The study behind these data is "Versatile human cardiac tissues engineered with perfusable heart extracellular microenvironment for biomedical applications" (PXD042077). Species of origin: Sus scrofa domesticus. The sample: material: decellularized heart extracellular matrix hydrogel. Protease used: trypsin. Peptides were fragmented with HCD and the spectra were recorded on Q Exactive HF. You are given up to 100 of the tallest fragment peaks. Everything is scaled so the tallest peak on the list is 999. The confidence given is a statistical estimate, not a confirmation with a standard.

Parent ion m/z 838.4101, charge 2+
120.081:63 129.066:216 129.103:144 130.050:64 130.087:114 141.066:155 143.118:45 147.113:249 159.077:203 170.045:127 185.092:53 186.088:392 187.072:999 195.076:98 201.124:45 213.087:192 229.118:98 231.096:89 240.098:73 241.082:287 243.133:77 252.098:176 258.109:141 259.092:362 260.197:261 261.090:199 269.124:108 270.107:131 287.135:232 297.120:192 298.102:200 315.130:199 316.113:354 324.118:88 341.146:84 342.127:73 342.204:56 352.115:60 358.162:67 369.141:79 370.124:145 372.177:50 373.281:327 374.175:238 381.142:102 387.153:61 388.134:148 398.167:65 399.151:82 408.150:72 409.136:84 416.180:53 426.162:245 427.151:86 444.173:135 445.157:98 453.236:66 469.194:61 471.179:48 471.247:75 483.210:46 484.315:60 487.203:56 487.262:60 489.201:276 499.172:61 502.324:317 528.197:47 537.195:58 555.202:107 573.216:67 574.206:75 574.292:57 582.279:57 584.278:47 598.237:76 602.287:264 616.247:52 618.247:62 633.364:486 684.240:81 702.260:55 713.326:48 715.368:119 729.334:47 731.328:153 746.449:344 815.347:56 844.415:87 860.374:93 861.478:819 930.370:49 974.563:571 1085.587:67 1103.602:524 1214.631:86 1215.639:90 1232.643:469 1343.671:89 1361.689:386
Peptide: GAGEEEEIDIMELLK (high, 99%)
Modifications: none | Chemical formula: C71H118N16O28S | Mass error: +2.0 ppm | Share of listed intensity explained: 76% | Cleavages seen: 13 of 14 | From protein: Titin (A0A480SN35) | Location: 4037-4051 | Order taken from the database: G1-A2
Marked peaks:
  129.066 b(2)
  129.103 y(1)-H2O
  130.087 y(1)-NH3
  147.113 y(1)
  159.077 GE-CO internal
  186.088 b(3)
  187.072 GE internal
  201.124 ID-CO internal
  229.118 ID internal
  231.096 EE-CO internal
  240.098 AGE-H2O internal
  241.082 EE-H2O internal
  243.133 EI internal
  258.109 AGE internal
  259.092 EE internal
  260.197 y(2)
  261.090 ME internal
  287.135 a(4)
  297.120 b(4)-H2O
  298.102 GEE-H2O internal
  315.130 b(4)
  316.113 GEE internal
  342.204 IDI internal
  358.162 EID internal
  370.124 EEE-H2O internal
  372.177 EEI internal
  373.281 y(3)
  374.175 IME internal
  387.153 AGEE internal
  388.134 EEE internal
  416.180 a(5)
  426.162 b(5)-H2O
  444.173 b(5)
  445.157 GEEE internal
  471.247 EIDI internal
  484.315 y(4)-H2O
  487.203 EEID internal
  487.262 IMEL internal
  489.201 DIME internal
  502.324 y(4)
  555.202 b(6)-H2O
  573.216 b(6)
  633.364 y(5)
  702.260 b(7)
  746.449 y(6)
  815.347 b(8)
  861.478 y(7)
  930.370 b(9)
  974.563 y(8)
  1085.587 y(9)-H2O
  1103.602 y(9)
  1214.631 y(10)-H2O
  1215.639 y(10)-H2O iso1
  1232.643 y(10)
  1343.671 y(11)-H2O
  1361.689 y(11)